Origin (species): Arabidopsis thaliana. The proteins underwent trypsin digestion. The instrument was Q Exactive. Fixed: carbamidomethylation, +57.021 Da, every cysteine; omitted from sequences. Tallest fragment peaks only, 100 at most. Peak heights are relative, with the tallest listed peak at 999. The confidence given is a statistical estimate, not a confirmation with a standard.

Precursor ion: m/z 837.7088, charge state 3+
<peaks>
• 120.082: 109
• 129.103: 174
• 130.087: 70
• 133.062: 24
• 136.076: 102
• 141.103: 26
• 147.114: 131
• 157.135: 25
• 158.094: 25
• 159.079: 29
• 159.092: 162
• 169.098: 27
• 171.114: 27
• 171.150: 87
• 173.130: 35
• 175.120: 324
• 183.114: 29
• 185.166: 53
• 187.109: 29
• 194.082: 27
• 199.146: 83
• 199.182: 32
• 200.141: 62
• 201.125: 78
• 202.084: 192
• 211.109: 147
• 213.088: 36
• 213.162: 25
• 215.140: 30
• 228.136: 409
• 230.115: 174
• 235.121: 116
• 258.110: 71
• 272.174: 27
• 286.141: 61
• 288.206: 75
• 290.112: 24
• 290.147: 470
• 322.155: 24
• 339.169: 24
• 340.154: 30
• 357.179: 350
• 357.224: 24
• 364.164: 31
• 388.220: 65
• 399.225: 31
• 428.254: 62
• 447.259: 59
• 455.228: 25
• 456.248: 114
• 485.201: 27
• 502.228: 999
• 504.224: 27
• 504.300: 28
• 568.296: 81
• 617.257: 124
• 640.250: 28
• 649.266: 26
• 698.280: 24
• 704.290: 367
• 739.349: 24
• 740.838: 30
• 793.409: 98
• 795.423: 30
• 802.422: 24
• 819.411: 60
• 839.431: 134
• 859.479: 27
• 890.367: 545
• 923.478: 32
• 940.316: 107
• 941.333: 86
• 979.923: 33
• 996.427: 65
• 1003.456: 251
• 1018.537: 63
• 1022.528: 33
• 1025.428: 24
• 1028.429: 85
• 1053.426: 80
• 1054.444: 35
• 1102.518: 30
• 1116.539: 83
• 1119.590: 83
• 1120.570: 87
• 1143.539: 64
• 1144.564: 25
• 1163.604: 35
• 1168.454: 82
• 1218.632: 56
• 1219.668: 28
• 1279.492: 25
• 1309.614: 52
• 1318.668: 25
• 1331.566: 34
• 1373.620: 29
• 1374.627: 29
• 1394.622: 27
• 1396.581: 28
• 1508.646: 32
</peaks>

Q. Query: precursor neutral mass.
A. 2510.105 Da, where the mass equals 3 times (m/z − 1.00728).

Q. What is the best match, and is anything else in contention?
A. VQEVPHEGPM[Oxidation]CDLLWSDPDDR [99%]

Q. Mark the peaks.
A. 175.120 = y1, 290.147 = y2, 502.228 = y4, 617.257 = y5, 704.290 = y6, 890.367 = y7, 1003.456 = y8, 1116.539 = y9, 1028.429 = y17^2+, 228.136 = b2, 357.179 = b3, 456.248 = b4, 819.411 = b7, 1508.646 = b13, 158.094 = y1-NH3, 485.201 = y4-NH3, 211.109 = b2-NH3, 339.169 = b3-H2O, 340.154 = b3-NH3, 1102.518 = b10-H2O, 200.141 = a2, 428.254 = a4, 213.088 = internal DP, 230.115 = internal QE-CO, 235.121 = internal PH, 258.110 = internal QE, 364.164 = internal PHE, 159.092 = immonium W